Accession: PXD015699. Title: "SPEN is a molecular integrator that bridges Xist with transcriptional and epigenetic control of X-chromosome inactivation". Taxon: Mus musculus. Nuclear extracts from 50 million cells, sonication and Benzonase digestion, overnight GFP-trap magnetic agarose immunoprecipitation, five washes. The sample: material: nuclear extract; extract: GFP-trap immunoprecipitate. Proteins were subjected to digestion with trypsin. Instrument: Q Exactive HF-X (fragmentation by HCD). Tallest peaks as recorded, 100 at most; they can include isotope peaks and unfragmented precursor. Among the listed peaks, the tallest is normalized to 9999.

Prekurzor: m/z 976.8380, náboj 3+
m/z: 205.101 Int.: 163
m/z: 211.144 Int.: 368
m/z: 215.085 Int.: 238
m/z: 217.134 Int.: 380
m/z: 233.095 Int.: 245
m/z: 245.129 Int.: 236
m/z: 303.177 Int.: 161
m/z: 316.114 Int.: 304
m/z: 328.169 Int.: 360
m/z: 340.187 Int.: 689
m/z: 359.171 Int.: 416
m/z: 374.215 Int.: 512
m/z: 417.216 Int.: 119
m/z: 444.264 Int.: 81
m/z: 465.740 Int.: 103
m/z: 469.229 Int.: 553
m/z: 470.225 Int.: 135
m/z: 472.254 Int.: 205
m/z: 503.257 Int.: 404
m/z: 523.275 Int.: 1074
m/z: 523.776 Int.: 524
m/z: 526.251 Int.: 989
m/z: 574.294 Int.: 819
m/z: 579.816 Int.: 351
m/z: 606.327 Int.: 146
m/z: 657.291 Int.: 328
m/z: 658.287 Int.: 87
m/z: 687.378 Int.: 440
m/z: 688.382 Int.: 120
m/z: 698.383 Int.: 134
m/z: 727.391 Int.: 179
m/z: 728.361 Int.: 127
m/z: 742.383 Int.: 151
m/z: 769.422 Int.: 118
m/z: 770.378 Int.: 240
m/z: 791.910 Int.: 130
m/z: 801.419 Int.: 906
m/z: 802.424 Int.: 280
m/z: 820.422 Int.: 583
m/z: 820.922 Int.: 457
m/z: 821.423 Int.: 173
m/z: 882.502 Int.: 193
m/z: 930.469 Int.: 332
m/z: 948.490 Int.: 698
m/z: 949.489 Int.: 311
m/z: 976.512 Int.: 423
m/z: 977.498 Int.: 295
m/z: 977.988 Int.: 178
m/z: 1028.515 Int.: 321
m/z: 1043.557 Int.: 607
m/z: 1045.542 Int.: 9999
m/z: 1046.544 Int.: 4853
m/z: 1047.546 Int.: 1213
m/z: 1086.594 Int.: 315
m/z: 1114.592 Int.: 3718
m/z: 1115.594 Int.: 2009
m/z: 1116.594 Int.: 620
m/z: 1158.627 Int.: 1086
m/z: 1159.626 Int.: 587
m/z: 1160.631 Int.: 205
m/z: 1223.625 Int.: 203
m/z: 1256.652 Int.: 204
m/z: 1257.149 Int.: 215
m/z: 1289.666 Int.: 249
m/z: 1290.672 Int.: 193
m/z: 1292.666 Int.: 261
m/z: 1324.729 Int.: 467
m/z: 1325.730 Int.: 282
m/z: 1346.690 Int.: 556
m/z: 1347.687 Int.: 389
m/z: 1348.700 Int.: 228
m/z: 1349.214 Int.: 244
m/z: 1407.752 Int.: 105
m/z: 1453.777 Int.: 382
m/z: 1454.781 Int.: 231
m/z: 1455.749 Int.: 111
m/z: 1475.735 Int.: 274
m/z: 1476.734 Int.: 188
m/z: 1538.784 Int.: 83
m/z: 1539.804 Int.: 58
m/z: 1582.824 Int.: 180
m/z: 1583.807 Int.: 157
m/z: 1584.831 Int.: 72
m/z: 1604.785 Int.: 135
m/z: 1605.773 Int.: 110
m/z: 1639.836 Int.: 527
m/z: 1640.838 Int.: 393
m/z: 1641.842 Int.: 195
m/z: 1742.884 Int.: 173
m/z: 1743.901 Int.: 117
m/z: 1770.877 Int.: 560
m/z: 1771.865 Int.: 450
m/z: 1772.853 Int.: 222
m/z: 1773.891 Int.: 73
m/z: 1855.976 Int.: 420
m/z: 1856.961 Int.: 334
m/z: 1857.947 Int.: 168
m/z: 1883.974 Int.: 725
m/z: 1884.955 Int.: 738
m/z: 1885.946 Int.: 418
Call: MTLADIERIAPLEEGMLPFNLAEAQR [99%]
PTMs: none
Calculated mass: 2927.4885 Da
Cleavages seen: 19 of 25
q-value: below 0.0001
Taxon: Mus musculus
Observed mass: 2927.492 Da
Residues the ladder does not order: M1-T2, L3-A4, D5-R8, Q25-R26
Ions assigned:
- 303.177: y2
- 374.215: y3
- 503.257: y4
- 574.294: y5
- 687.378: y6
- 801.419: y7
- 948.490: y8
- 1045.542: y9
- 523.275: y9²⁺
- 1158.627: y10
- 579.816: y10²⁺
- 1289.666: y11
- 1346.690: y12
- 1475.735: y13
- 1604.785: y14
- 1256.652: y22²⁺
- 233.095: b2
- 417.216: b4
- 930.469: b8
- 465.740: b8²⁺
- 1043.557: b9
- 1114.592: b10
- 606.327: b11²⁺
- 1324.729: b12
- 1453.777: b13
- 727.391: b13²⁺
- 1582.824: b14
- 791.910: b14²⁺
- 1639.836: b15
- 820.422: b15²⁺
- 1770.877: b16
- 1883.974: b17
- 1028.515: y9-NH3
- 215.085: b2-H2O
- 328.169: b3-H2O
- 205.101: a2
- 1086.594: a10
- 1742.884: a16
- 1855.976: a17
- 211.144: int. PL
- 217.134: int. PF-CO
- 245.129: int. PF
- 316.114: int. EEG
- 340.187: int. PLE
- 359.171: int. PFN
- 469.229: int. PLEE
- 472.254: int. LPFN
- 526.251: int. PLEEG
- 657.291: int. PLEEGM
- 523.776: y9²⁺ iso1
- 688.382: y6 iso1
- 802.424: y7 iso1
- 820.922: b15²⁺ iso1
- 821.423: b15²⁺ iso2
- 949.489: y8 iso1
- 1046.544: y9 iso1
- 1047.546: y9 iso2
- 1115.594: b10 iso1
- 1116.594: b10 iso2
- 1159.626: y10 iso1
- 1160.631: y10 iso2
- 1257.149: y22²⁺ iso1
- 1290.672: y11 iso1
- 1325.730: b12 iso1
- 1347.687: y12 iso1
- 1348.700: y12 iso2
- 1454.781: b13 iso1
- 1476.734: y13 iso1
- 1640.838: b15 iso1
- 1641.842: b15 iso2
- 1743.901: a16 iso1